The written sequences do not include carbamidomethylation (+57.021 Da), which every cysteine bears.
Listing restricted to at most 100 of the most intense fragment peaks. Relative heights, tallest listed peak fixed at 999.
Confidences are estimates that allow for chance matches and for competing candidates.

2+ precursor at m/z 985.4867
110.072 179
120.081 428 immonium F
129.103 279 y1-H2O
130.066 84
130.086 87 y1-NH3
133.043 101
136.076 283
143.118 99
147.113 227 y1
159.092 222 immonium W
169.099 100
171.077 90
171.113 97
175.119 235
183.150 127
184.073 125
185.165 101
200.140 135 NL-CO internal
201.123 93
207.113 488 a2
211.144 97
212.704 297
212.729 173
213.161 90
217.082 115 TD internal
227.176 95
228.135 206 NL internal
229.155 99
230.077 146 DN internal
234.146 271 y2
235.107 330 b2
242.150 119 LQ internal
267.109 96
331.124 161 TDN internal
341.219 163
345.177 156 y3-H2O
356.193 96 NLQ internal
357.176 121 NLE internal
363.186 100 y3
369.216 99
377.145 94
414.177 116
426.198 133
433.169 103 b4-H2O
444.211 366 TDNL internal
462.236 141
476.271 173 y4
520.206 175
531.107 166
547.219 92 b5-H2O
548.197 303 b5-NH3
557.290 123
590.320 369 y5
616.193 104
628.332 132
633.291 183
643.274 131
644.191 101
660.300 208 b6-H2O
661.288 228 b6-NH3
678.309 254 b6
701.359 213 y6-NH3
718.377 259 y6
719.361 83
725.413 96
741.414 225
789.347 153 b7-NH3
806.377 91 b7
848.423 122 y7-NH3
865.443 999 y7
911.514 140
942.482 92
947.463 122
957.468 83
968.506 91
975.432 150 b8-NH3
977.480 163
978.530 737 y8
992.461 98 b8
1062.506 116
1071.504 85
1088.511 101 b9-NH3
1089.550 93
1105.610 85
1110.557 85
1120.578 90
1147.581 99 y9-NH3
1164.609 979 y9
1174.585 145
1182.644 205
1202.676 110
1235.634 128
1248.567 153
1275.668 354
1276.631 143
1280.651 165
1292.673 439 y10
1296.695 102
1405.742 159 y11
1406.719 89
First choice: SFTDNLQWIFQNLESK, probability 0.99
Modifications: none
Error: +0.4 ppm
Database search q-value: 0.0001
Neutral mass: 1968.959 Da
Stretches of unproven order: S1-F2, T3-N5

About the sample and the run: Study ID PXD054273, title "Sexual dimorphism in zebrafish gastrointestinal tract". The sample was obtained from Danio rerio. GI tract homogenized in 1% SDS with sonication; proteins run ~2 cm into 12% SDS-PAGE, in-gel reduction, alkylation and trypsin digestion; peptides extracted with formic acid/acetonitrile; label-free LC-MS/MS on Q Exactive HF. Recorded for this sample: material: gastrointestinal tract. The peptides come from proteins digested with trypsin. Instrument: Q Exactive HF; fragmentation: HCD.